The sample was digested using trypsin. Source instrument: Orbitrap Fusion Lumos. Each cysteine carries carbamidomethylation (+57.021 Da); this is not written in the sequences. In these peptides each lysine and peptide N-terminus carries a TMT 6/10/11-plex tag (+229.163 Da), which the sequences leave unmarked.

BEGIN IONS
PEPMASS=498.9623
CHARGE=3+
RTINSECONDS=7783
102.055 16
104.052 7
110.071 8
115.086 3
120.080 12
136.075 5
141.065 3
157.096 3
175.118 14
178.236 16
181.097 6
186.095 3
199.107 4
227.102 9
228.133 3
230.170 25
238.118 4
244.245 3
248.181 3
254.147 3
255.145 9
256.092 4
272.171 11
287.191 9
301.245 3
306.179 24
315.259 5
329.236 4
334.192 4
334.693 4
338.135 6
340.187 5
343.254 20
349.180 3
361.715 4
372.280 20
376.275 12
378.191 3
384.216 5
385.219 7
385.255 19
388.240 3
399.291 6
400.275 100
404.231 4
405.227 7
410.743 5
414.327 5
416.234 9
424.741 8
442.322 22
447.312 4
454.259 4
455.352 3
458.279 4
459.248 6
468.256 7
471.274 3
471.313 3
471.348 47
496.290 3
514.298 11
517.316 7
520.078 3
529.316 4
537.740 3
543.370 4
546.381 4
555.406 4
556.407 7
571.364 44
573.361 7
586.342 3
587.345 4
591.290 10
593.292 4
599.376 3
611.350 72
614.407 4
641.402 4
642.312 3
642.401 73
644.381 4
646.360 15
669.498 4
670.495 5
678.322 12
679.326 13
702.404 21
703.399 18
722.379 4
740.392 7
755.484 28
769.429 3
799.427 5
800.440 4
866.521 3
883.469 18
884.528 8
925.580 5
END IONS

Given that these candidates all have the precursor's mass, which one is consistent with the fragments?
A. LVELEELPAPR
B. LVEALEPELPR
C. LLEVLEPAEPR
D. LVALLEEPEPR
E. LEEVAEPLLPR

The answer is LVEALEPELPR, option B. Matched b and y ions: 5 for A, 13 for B, 3 for C, 4 for D and 4 for E.

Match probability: 99%
Fragment assignments: 102.055 [E immonium] | 175.118 [y1] | 230.170 [intact tag] | 255.145 [y2-NH3] | 272.171 [y2] | 306.179 [y5²⁺] | 315.259 [a1] | 340.187 [int LEP] | 343.254 [b1] | 385.255 [y3] | 414.327 [a2] | 442.322 [b2] | 496.290 [y4-H2O] | 514.298 [y4] | 543.370 [a3] | 571.364 [b3] | 611.350 [y5] | 614.407 [a4] | 642.401 [b4] | 722.379 [y6-H2O] | 740.392 [y6] | 755.484 [b5] | 866.521 [b6-H2O] | 884.528 [b6]